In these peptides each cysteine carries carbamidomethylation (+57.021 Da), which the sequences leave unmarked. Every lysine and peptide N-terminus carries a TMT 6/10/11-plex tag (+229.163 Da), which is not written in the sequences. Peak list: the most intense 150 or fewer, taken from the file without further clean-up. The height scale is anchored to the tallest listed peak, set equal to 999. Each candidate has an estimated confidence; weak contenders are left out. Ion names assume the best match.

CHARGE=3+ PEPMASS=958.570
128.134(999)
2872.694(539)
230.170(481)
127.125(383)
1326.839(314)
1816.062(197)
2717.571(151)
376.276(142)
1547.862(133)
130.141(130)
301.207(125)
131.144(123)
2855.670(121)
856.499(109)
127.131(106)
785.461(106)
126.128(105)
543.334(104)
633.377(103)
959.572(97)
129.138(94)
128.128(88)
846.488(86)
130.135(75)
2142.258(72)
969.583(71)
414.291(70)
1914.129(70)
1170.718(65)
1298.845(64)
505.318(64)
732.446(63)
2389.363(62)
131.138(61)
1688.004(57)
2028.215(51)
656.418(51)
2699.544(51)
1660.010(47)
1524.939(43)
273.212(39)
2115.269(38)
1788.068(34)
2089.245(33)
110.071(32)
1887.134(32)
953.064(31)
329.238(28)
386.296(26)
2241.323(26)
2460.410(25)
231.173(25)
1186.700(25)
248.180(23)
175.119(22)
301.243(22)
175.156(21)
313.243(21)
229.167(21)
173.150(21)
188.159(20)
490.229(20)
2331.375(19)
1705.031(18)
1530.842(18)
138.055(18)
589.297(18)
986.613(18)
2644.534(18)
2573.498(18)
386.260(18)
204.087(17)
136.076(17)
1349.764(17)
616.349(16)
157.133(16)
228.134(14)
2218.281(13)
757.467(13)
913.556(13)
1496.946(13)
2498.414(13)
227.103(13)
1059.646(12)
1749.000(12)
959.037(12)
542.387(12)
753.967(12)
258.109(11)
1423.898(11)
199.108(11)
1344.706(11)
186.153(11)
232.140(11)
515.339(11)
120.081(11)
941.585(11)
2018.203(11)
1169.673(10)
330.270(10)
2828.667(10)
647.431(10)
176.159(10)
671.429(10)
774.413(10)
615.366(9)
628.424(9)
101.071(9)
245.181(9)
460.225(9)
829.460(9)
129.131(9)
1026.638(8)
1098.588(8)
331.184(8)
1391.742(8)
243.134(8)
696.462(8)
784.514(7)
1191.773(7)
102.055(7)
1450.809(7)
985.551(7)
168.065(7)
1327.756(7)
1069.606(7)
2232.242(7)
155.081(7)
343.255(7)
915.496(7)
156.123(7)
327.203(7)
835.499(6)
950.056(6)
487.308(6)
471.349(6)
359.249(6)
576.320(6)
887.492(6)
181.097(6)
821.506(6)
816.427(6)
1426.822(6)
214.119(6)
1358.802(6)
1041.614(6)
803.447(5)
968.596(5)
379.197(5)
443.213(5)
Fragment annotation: 128.13 -> tag reporter, 230.17 -> tag ion, 127.13 -> tag reporter, 1326.84 -> b8, 1816.06 -> b12, 376.28 -> y1, 1547.86 -> y11, 130.14 -> tag reporter, 301.21 -> b1, 131.14 -> tag reporter, 856.50 -> b6, 127.13 -> tag reporter, 785.46 -> b5, 126.13 -> tag reporter, 543.33 -> b3, 633.38 -> y3, 129.14 -> tag reporter, 128.13 -> tag reporter, 846.49 -> y5, 130.14 -> tag reporter, 2142.26 -> b15, 969.58 -> b7, 414.29 -> b2, 1298.85 -> a8, 505.32 -> y2, 732.45 -> y4, 131.14 -> tag reporter, 1688.00 -> b11, 2028.22 -> b14, 656.42 -> b4, 1660.01 -> a11, 1524.94 -> b10, 273.21 -> a1, 1788.07 -> a12, 2089.25 -> y14, 953.06 -> y12^2+, 386.30 -> a2, 2241.32 -> b16, 2460.41 -> y17, 231.17 -> tag ion M+1, 1186.70 -> y8, 490.23 -> int(PTYQ), 2331.38 -> y16, 1530.84 -> y11-NH3, 589.30 -> int(PTYQV), 2573.50 -> y18, 136.08 -> imm(Y), 1349.76 -> y9, 616.35 -> y3-NH3, 228.13 -> int(QV), 2218.28 -> y15, 757.47 -> a5, 1496.95 -> a10, 2498.41 -> b18, 542.39 -> int(AIK), 753.97 -> b10-H2O^2+, 258.11 -> int(QE), 1423.90 -> b9, 199.11 -> int(PT), 515.34 -> a3, 941.59 -> a7, 2018.20 -> y13, 1169.67 -> y8-NH3, 671.43 -> int(EAIK), 615.37 -> y3-H2O, 628.42 -> a4, 101.07 -> imm(Q), 829.46 -> y5-NH3, 129.13 -> tag reporter, 243.13 -> int(IE), 102.06 -> imm(E), 1450.81 -> y10, 327.20 -> int(VLN), 835.50 -> b11-H2O^2+, 487.31 -> y2-H2O, 471.35 -> int(IK), 359.25 -> y1-NH3, 181.10 -> int(PT-H2O), 214.12 -> int(NV), 1041.61 -> y7-NH3, 443.21 -> int(ELEA)
Candidate sequences:
1) AIELEAIKPTYQVLNVQEK [0.99]
PTMs: only the fixed ones; Intensity explained: 74%; Bonds covered: 17 of 18; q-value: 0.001; Species: Homo sapiens

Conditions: Sample source (organism): Homo sapiens. Recorded for this sample: material: esophageal biopsy; multiplexed: Barrett's esophagus, paired adjacent normal and non-Barrett's control biopsies. The proteins underwent trypsin digestion. Spectra from Q Exactive HF-X. The software merged each recognised isotope cluster into one peak at charge 1.